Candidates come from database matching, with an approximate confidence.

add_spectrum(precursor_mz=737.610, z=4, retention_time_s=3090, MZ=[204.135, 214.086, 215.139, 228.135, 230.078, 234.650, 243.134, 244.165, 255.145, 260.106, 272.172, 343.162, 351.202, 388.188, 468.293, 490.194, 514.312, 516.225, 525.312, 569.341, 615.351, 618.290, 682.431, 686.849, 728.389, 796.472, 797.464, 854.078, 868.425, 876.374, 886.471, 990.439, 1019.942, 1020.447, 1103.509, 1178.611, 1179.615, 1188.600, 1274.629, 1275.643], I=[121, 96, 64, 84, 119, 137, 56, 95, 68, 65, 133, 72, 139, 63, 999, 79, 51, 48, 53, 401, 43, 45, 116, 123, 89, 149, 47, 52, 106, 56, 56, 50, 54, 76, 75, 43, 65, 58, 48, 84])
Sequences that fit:
1. GMAQQYEQNLEEKPNYDINLTPVPR | 0.90
Mods: none | Elemental formula: C128H199N35O43S | Calculated mass: 2946.4182 Da | Share of listed intensity explained: 59% | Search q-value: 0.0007 | Order taken from the database: G1-A3, Y6-D17, P22-V23, P24-R25
Marked peaks:
468.293 → y4
569.341 → y5
796.472 → y7
234.650 → y4(2+)
272.172 → y2
682.431 → y6
228.135 → internal NL
490.194 → internal PNYD
1020.447 → b17(2+) isotope
343.162 → internal DIN
255.145 → y2-NH3
260.106 → b3
215.139 → internal LT
243.134 → internal LE
1019.942 → b17(2+)
516.225 → b5

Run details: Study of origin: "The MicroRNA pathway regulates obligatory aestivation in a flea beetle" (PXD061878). Sampled organism(s): Psylliodes chrysocephalus. Experimental condition: material: whole body, adult females (pool of 4). Protease used: trypsin. MS instrument: Q Exactive | fragmentation: HCD.